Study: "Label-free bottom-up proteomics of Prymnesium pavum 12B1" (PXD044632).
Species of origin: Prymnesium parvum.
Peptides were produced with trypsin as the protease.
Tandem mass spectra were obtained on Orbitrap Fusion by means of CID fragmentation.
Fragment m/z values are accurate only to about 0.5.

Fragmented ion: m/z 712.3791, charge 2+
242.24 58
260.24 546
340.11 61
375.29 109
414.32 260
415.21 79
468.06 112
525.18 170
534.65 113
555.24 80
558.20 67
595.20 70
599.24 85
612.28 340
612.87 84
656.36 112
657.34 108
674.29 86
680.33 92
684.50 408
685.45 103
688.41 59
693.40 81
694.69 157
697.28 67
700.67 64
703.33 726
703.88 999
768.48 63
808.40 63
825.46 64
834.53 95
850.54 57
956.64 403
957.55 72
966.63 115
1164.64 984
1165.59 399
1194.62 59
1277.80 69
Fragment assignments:
y2	260.24
y3	375.29
y6	684.50
y9	956.64
b3	340.11
b4	468.06
b5	525.18
b6	612.28
b11	1164.64
b12	1277.80
y2-H2O	242.24
b6-NH3	595.20
p-H2O++	703.33
y6 isotope	685.45
y9 isotope	957.55
b11 isotope	1165.59
Likeliest peptide: C[+39.9949]PVQGSKPLVDLK - moderate
Observed mass: 1422.744 Da